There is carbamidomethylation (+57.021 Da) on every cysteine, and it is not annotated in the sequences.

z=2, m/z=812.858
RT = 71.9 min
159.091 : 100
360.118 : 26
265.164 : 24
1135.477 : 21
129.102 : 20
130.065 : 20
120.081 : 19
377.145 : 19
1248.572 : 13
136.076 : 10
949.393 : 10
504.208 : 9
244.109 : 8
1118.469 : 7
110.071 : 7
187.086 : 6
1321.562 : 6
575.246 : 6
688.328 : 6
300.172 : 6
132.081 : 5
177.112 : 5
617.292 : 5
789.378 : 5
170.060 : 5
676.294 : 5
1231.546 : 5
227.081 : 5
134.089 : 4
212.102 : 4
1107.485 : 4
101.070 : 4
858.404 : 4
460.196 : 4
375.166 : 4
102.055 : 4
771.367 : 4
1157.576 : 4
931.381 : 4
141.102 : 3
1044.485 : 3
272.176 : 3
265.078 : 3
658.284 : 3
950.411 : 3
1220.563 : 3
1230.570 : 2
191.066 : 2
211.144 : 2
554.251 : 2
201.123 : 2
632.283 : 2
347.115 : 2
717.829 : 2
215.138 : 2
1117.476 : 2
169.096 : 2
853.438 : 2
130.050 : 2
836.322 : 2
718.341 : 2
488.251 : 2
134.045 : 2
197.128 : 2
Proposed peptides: {"LPNYEATCWLWGD": 0.98}
Chemical formula: C75H101N17O22S
Calculated monoisotopic mass: 1623.7028 Da
Cleavages seen: 9 of 12
Species: Homo sapiens
Neutral mass: 1623.701 Da
Order not fixed by the main ion series: L1-P2, N3-Y4, C8-W9
Fragment annotation: 102.055 [E immonium] | 134.045 [y1] | 136.076 [Y immonium] | 159.091 [W immonium] | 191.066 [y2] | 211.144 [b2] | 212.102 [int. PN] | 244.109 [int. WG] | 272.176 [int. WL-CO] | 300.172 [int. WL] | 347.115 [int. CW] | 375.166 [int. PNY] | 377.145 [y3] | 488.251 [b4] | 504.208 [int. PNYE] | 575.246 [int. PNYEA] | 617.292 [b5] | 676.294 [int. PNYEAT] | 688.328 [b6] | 771.367 [b7-H2O] | 789.378 [b7] | 1107.485 [a9] | 1117.476 [b9-H2O] | 1118.469 [b9-NH3] | 1135.477 [b9] | 1230.570 [b10-H2O] | 1231.546 [b10-NH3] | 1248.572 [b10]

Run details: The analysed material came from Homo sapiens. Sample conditions: material: jejunum biopsy tissue; extract: peptides, guanidine HCl homogenate, acetonitrile precipitation, HLB solid phase extraction, reduced and alkylated. Peptides analyzed as is, no protease digest. The experiment used Q Exactive as its mass spectrometer.